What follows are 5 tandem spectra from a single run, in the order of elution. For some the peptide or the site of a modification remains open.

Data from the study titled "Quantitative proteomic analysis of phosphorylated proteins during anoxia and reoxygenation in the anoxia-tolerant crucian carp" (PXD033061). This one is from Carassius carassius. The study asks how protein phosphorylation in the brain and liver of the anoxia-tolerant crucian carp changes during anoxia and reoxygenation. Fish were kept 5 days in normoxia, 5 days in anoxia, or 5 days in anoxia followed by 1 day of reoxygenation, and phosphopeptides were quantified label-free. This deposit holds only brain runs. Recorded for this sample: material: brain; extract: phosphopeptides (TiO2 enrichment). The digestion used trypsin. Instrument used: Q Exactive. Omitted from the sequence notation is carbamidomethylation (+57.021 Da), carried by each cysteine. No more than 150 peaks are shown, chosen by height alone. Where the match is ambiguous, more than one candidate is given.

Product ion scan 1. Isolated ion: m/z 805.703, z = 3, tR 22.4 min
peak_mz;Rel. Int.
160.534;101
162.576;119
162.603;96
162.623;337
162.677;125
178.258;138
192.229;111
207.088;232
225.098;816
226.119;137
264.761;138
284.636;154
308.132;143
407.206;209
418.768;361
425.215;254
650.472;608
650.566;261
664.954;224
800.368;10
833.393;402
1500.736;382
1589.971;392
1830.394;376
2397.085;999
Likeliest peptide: HSTVPQANLATGTHS(ph)PTSGQSEK (tentative, 50%); alternatively HSTVPQANLATGT(ph)HSPTSGQSEK (doubtful, 5%); alternatively something unlisted (tentative, 45%)
Too few site-determining ions to place the modification firmly.
Observed mass: 2414.087 Da
Fragment matches under the best match: 225.098 -> b2, 833.393 -> y8, 425.215 -> b4, 207.088 -> b2-H2O, 407.206 -> b4-H2O, 308.132 -> b3-H2O

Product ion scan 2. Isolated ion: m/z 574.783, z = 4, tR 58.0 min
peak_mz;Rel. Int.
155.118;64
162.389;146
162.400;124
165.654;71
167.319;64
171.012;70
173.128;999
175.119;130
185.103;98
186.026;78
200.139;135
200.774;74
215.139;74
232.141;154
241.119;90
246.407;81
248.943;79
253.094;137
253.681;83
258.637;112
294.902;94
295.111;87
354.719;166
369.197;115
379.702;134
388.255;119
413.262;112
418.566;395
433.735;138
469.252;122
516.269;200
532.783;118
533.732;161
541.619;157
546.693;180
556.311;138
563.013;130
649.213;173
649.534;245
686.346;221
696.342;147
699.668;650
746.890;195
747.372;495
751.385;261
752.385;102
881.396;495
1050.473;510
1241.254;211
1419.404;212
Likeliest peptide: SIAADHKDLIHDVSYDFHGR (fairly confident, 90%)
Observed mass: 2295.103 Da
Fragment matches: 173.128 -> a2, 881.396 -> y7, 516.269 -> y4, 232.141 -> y2, 175.119 -> y1, 369.197 -> y3, 258.637 -> y4++, 185.103 -> y3++

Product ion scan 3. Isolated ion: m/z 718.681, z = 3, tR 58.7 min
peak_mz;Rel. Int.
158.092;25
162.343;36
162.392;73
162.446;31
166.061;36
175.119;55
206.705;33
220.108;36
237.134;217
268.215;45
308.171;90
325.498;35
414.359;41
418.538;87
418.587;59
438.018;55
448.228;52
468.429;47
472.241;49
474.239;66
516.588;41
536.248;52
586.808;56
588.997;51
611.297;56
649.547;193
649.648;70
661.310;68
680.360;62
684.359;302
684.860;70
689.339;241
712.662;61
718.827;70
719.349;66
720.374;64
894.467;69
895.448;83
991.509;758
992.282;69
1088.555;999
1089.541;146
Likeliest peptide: VHAYFAPVT(ph)PPPSVHGGGQR (fairly confident, 90%)
Observed mass: 2153.021 Da
Fragment matches: 1088.555 -> y11, 991.509 -> y10, 684.359 -> y14-H3PO4++, 689.339 -> b6, 237.134 -> b2, 308.171 -> b3, 684.860 -> y14-H3PO4++ M+1, 474.239 -> y5, 611.297 -> y6, 175.119 -> y1, 158.092 -> y1-NH3

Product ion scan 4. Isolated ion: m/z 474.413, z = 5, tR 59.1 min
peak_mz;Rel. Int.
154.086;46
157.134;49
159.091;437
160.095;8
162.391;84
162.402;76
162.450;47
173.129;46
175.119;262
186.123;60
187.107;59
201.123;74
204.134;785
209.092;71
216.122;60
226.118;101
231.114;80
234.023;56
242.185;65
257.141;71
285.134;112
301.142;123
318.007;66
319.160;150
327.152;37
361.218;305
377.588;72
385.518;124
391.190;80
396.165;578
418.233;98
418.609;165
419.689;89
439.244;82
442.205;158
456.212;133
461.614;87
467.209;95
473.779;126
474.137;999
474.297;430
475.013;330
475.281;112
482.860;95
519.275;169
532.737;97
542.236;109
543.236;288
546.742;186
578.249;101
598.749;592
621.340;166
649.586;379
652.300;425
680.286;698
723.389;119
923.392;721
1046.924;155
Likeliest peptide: (pyro)-QFHFHWGASDDKGSEHTVDGK (fairly confident, 90%)
Observed mass: 2367.029 Da
Fragment matches: 204.134 -> y2, 923.392 -> b7, 680.286 -> b5, 598.749 -> b10++, 396.165 -> b3, 159.091 -> immonium W, 652.300 -> a5, 543.236 -> b4, 519.275 -> y5, 319.160 -> y3, 456.212 -> y9-H2O++, 285.134 -> int FH, 418.233 -> y4, 231.114 -> a2, 201.123 -> int TV, 257.141 -> int FH-CO, 186.123 -> y2-H2O, 187.107 -> y2-NH3, 173.129 -> int TV-CO, 160.095 -> immonium W M+1

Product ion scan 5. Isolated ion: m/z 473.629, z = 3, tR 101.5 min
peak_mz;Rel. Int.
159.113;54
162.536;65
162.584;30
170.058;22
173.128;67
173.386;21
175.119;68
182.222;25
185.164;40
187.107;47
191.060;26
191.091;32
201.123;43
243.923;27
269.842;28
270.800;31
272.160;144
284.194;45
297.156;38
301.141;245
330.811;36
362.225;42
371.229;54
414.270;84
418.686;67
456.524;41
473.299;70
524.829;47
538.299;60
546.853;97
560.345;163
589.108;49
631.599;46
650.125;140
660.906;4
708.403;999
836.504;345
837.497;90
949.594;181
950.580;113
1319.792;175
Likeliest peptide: VSIAVIKGLSYLR (confident, 99%)
Observed mass: 1417.865 Da
Fragment matches: 708.403 -> y6, 836.504 -> y7, 949.594 -> y8, 1319.792 -> y12, 560.345 -> y10++, 272.160 -> int SIA, 175.119 -> y1, 173.128 -> int SI-CO, 538.299 -> y4, 371.229 -> b4, 159.113 -> a2, 524.829 -> y9++, 187.107 -> b2, 284.194 -> int IAV, 201.123 -> int SI